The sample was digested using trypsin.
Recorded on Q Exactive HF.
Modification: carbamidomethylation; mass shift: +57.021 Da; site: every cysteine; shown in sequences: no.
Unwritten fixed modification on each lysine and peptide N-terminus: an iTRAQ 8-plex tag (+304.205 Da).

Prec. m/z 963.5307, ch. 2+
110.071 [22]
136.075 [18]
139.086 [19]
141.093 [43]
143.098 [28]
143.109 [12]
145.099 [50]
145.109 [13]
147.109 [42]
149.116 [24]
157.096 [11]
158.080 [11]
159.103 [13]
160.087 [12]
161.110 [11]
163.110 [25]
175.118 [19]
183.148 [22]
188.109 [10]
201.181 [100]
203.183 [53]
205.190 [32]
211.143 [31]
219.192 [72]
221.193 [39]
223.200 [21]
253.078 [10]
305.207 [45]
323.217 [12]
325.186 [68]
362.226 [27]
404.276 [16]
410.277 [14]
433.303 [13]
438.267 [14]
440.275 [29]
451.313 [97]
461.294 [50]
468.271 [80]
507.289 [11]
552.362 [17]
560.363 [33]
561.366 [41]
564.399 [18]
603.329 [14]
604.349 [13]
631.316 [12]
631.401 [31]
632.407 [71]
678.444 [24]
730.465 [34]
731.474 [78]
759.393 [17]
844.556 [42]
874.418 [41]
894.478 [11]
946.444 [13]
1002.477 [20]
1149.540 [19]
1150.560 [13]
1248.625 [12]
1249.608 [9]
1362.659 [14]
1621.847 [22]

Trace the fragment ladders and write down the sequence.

The neutral mass calculated from the precursor m/z 963.5307 and charge 2+ is 1925.047 Da.

y ladder, starting at 19.018 for water plus a proton, read from the C-terminus:
y1 451.313: +432.295 = K(+304.21)
y2 564.399: +113.086 = L/I
y3 678.444: +114.045 = N
Remaining mass between the last y ion and MH+: 1247.61 = an unread stretch

b ladder as read from the N-terminus, with a proton (1.007) as the base:
b1 468.271: +467.264 = Y with the terminal +304.21
b3 759.393: +291.122 = a gap consistent with Q + Y
b4 874.418: +115.025 = D
b5 1002.477: +128.059 = Q
b6 1149.540: +147.063 = F
b7 1248.625: +99.085 = V
b8 1362.659: +114.034 = N
Whole peptide (MH+, less water) minus the last b ion: 545.38 = a gap consistent with K(+304.21) + L/I

Reading, N- to C-terminus: Y<291.122>DQFVNLK (unresolved stretches are given as masses). L = Leu or Ile.

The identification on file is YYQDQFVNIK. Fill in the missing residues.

- YQ: calculated 291.122, observed 291.122
Peptide mass: 1925.051 Da (calculated).

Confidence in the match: 99%
What each peak is:
451.313	y1
564.399	y2
678.444	y3
468.271	b1
759.393	b3
874.418	b4
1002.477	b5
1149.540	b6
1248.625	b7
1362.659	b8
433.303	y1-H2O
440.275	a1
603.329	a2
136.075	imm. Y